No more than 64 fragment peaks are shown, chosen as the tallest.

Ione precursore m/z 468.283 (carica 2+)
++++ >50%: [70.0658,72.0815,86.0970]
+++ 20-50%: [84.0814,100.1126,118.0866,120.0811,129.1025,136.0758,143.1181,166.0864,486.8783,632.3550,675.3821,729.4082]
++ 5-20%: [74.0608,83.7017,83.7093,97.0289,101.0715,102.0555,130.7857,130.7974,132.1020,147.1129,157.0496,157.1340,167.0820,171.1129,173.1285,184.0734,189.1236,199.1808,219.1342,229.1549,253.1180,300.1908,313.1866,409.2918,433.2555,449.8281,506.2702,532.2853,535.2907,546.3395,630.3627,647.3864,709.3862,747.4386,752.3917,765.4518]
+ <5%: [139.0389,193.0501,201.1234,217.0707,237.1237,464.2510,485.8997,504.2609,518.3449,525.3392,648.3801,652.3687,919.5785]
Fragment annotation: 118.09 [y(1) +V]; 189.12 [y(2) +A]; 652.37 [y(6)]; 765.45 [y(7) +I]; 171.11 [b(2) +VA]; 747.44 [b(7)]; 143.12 [a(2)]; 464.25 [KAYT internal]; 72.08 [imm V]; 74.06 [imm T]; 84.08 [imm K-NH3]; 86.10 [imm L/I]; 136.08 [imm Y]
Match: VAIKAYTAV
ID confidence: 50%
Close rivals: VALKSVTAF [40%]
More than one peptide fits the precursor and some of the fragments.
Neutral mass: 934.551 Da

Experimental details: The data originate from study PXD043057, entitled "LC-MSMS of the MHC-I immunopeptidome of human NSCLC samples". The sample comes from Homo sapiens. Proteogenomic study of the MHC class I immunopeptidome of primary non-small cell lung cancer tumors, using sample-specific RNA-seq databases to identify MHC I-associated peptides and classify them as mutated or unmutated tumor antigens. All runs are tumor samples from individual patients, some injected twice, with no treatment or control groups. Sample conditions: material: lung tumor tissue; clinical group: non-small cell lung carcinoma; extract: MHC class I immunoprecipitation (W6/32), eluted peptides. The peptides were analyzed without enzymatic digestion. The peptides were measured on orbitrap.